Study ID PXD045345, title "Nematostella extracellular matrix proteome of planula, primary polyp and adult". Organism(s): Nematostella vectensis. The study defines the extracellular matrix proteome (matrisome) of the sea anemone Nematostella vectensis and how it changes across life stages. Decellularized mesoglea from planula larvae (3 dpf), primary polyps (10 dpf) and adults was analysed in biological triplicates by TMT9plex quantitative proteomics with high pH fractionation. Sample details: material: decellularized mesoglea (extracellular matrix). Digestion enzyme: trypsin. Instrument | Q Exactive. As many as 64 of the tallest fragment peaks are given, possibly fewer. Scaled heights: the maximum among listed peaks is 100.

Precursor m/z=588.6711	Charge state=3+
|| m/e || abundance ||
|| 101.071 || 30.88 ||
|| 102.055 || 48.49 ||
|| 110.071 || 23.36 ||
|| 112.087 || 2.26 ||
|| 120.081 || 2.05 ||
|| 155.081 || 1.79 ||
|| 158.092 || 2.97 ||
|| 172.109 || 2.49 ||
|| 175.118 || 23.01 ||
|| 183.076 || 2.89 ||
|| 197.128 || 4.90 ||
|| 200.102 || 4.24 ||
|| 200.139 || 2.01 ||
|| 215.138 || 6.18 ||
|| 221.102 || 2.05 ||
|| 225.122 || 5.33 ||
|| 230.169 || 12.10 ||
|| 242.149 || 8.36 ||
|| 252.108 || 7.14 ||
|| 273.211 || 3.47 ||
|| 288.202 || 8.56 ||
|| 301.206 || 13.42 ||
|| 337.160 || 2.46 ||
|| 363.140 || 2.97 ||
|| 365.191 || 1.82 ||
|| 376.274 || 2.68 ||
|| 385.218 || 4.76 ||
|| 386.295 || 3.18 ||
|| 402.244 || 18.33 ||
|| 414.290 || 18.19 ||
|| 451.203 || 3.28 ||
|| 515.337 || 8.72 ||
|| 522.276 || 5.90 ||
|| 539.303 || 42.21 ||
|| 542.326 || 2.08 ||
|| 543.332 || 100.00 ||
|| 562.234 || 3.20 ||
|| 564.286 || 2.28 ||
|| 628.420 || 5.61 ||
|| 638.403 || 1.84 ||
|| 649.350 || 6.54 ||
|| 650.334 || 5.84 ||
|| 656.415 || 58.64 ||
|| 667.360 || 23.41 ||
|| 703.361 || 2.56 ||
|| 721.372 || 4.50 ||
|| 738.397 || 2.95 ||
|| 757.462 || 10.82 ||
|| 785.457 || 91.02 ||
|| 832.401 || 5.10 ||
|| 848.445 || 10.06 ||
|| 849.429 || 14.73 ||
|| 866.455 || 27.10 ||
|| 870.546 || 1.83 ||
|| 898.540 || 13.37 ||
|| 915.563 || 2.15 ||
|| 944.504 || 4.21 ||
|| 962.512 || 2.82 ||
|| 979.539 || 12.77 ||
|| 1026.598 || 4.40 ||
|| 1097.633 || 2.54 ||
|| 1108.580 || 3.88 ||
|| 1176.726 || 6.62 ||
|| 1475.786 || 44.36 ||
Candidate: [+229.1629]-ALEIELQAQHNLR
Match probability: 99%
Theoretical neutral mass: 1762.9893 Da | Share of listed intensity explained: 85% | Cleavages seen: 12 of 12 | Order not shown by the fragments: none
Peak annotations: 101.071 -> imm(Q), 102.055 -> imm(E), 110.071 -> imm(H), 112.087 -> imm(R-NH3), 158.092 -> y1-NH3, 172.109 -> internal QA-CO, 175.118 -> y1, 200.102 -> internal QA, 230.169 -> tag ion, 242.149 -> internal LQ, 252.108 -> internal HN, 273.211 -> a1, 288.202 -> y2, 301.206 -> b1, 337.160 -> internal AQH, 365.191 -> internal HNL, 385.218 -> y3-NH3, 386.295 -> a2, 402.244 -> y3, 414.290 -> b2, 451.203 -> internal AQHN, 515.337 -> a3, 522.276 -> y4-NH3, 539.303 -> y4, 543.332 -> b3, 628.420 -> a4, 638.403 -> b4-H2O, 650.334 -> y5-NH3, 656.415 -> b4, 667.360 -> y5, 721.372 -> y6-NH3, 738.397 -> y6, 757.462 -> a5, 785.457 -> b5, 849.429 -> y7-NH3, 866.455 -> y7, 870.546 -> a6, 898.540 -> b6, 962.512 -> y8-NH3, 979.539 -> y8, 1026.598 -> b7, 1097.633 -> b8, 1108.580 -> y9